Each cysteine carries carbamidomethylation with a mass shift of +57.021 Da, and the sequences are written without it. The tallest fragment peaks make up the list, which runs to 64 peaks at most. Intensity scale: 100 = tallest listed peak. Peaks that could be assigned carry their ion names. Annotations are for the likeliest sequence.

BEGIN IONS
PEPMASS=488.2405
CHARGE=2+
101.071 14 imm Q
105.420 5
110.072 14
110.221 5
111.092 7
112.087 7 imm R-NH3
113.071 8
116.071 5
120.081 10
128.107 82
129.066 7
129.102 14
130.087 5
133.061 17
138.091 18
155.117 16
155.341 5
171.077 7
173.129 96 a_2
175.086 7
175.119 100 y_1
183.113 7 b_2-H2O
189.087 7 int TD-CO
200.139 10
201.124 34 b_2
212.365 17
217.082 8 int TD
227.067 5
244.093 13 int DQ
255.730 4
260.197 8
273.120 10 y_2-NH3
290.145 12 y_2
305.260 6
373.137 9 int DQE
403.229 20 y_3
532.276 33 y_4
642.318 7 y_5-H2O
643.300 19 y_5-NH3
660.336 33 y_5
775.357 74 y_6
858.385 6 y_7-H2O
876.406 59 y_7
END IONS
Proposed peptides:
1. VTDQEIDR 0.99
Modifications: none; Molecular formula: C39H66N12O17; Calculated monoisotopic mass: 974.4669 Da; Error: -0.5 ppm; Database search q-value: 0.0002; Organism: Cupriavidus necator; Neutral mass: 974.466 Da; Order taken from the database: none

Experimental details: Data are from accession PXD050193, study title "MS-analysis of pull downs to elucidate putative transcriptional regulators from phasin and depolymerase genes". Sampled organism(s): Cupriavidus necator H16. Sample conditions: strain: Re2058/pCB113 (derived from H16); material: promoter pull-down eluate from crude protein extract; medium: mineral salts medium with canola oil and urea; treatment: promoter DNA pull-down. For digestion, trypsin was used. Acquired on Q Exactive HF. Fragment peaks have been charge-reduced to 1+ wherever their charge could be determined.